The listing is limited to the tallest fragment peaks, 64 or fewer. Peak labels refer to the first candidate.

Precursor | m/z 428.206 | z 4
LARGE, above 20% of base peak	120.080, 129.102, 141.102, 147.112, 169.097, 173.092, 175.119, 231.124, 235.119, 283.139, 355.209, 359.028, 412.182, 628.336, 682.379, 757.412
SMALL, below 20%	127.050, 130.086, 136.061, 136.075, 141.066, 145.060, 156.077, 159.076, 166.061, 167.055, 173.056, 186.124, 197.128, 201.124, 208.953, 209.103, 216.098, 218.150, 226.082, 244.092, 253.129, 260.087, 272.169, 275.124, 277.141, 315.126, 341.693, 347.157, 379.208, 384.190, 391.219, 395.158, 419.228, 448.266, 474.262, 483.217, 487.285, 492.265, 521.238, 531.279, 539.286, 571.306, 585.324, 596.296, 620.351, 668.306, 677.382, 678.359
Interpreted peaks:
ion	m/z
y1	147.112
y2	218.150
y3	355.209
y4	492.265
y6	677.382
b2	169.097
b3	283.139
b4	412.182
b5	483.217
y1-H2O	129.102
y1-NH3	130.086
y2-NH3	201.124
b4-NH3	395.158
a2	141.102
ASG internal	216.098
SGD internal	260.087
imm F	120.080
Interpretation: PANEASGDGSFGKHHAK
How sure: near certain, 99%
Modified residues: none; Calculated mass: 1708.7917 Da; Bonds covered: 9 of 16; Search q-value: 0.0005; Precursor neutral mass: 1708.795 Da; Specificity: one end was not made by the enzyme; Stretches of unproven order: P1-A2, S6-F11, G12-K13

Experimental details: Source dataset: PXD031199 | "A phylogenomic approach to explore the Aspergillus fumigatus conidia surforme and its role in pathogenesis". The sample: material: conidial surface peptides (trypsin shaving); medium: potato dextrose agar. Proteolysis was carried out with trypsin. Instrument of acquisition: Q Exactive HF.